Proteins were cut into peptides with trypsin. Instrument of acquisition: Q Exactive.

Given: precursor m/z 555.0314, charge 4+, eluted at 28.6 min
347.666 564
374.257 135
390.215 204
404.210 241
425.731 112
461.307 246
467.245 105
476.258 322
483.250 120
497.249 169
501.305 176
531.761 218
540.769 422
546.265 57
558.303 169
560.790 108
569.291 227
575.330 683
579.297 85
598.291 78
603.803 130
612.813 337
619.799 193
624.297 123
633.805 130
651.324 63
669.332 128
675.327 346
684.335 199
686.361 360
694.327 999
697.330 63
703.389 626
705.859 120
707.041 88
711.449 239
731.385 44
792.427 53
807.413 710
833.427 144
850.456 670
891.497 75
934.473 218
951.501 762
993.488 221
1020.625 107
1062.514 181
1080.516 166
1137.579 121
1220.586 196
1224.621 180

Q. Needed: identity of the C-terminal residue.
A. Arginine (R).

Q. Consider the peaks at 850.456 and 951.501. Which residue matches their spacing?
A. A difference of 101.045 is observed; it matches threonine (T), residue mass 101.048.

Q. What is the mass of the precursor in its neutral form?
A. The calculation (m/z − 1.00728) × 4 returns 2216.096 Da.

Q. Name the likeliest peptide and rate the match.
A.
#1 GVERHDIWSWTFQNSAKR (0.99)

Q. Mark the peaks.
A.
m/z 374.257: y_3
m/z 575.330: y_5
m/z 703.389: y_6
m/z 850.456: y_7
m/z 425.731: y_7 2+
m/z 951.501: y_8
m/z 476.258: y_8 2+
m/z 1137.579: y_9
m/z 569.291: y_9 2+
m/z 1224.621: y_10
m/z 612.813: y_10 2+
m/z 705.859: y_11 2+
m/z 579.297: b_5
m/z 694.327: b_6
m/z 347.666: b_6 2+
m/z 807.413: b_7
m/z 404.210: b_7 2+
m/z 993.488: b_8
m/z 497.249: b_8 2+
m/z 1080.516: b_9
m/z 540.769: b_9 2+
m/z 633.805: b_10 2+
m/z 684.335: b_11 2+
m/z 558.303: y_5-NH3
m/z 686.361: y_6-NH3
m/z 833.427: y_7-NH3
m/z 934.473: y_8-NH3
m/z 467.245: y_8-H2O 2+
m/z 560.790: y_9-NH3 2+
m/z 603.803: y_10-H2O 2+
m/z 697.330: y_11-NH3 2+
m/z 1062.514: b_9-H2O
m/z 531.761: b_9-H2O 2+
m/z 675.327: b_11-H2O 2+

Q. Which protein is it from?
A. Lectin-like protein (LLP, Q9LZF5), residues 256 to 273; the same sequence is also encoded elsewhere (other genes: 4).

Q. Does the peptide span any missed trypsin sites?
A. 2 (after R4 and K17).